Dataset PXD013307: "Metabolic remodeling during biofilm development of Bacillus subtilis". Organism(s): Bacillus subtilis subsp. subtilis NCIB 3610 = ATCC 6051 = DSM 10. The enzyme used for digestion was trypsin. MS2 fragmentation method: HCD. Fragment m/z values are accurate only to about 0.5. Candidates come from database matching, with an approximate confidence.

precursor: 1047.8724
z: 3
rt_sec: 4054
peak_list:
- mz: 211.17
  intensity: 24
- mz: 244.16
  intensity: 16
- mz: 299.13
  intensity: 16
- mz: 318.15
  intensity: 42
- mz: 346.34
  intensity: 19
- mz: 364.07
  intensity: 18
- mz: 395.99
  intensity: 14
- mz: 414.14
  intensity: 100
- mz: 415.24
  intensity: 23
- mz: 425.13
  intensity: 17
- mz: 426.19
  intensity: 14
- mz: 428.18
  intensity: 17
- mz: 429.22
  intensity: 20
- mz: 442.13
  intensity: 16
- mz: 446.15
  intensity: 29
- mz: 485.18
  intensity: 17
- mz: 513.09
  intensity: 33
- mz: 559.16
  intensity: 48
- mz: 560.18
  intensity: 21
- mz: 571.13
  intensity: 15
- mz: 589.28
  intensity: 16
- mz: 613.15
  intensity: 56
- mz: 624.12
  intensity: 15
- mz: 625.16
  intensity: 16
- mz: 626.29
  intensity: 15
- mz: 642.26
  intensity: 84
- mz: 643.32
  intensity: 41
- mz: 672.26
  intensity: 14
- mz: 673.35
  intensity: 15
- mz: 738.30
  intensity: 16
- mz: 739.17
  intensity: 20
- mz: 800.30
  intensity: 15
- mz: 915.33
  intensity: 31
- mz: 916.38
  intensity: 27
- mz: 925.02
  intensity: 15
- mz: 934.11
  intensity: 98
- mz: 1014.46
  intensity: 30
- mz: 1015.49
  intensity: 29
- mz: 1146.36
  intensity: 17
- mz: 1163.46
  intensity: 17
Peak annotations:
318.15 y3
446.15 y4
672.26 y6
800.30 y7
915.33 y8
1014.46 y9
1163.46 b12
428.18 y4-H2O
429.22 y4-NH3
442.13 b5-H2O
559.16 b6 or y5
Top hit: VSESGVESLGFAIPSNDVEPIVDQLLQNGK, probability 90%
Modifications: none
Formula: C137H221N35O49
Calculated monoisotopic mass: 3140.5877 Da
Error: +2.4 ppm
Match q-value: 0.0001